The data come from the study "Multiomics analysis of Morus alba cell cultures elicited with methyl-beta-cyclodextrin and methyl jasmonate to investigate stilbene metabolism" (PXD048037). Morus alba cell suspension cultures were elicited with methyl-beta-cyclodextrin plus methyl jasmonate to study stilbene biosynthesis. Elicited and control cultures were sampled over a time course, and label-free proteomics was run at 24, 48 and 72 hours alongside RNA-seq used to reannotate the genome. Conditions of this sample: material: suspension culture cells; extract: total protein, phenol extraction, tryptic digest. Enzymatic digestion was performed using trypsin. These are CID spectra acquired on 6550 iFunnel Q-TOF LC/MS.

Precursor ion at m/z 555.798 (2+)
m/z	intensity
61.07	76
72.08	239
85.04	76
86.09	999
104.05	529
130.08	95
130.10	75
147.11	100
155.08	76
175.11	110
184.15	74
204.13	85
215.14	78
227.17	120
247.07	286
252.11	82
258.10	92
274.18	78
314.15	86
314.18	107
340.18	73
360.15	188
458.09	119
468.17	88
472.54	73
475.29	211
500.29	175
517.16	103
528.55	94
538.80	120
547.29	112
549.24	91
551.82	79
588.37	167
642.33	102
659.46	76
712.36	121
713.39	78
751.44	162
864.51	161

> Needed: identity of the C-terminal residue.
Lysine, written K.

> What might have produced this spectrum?
* MDLYLLSQK | 0.99

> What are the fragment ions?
[(86.09, "imm(L/I)"), (104.05, "imm(M)"), (247.07, "b2"), (475.29, "y4"), (360.15, "b3"), (588.37, "y5"), (751.44, "y6"), (864.51, "y7"), (547.29, "prec-NH3++"), (147.11, "y1")]

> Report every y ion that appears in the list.
y1, y4, y5, y6 and y7.

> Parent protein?
Dihydrolipoamide acetyltransferase component of pyruvate dehydrogenase complex (L484_016376, W9RW48, Morus notabilis), residues 375 to 383 (shared; other genes: 1).

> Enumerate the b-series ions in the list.
b2 and b3.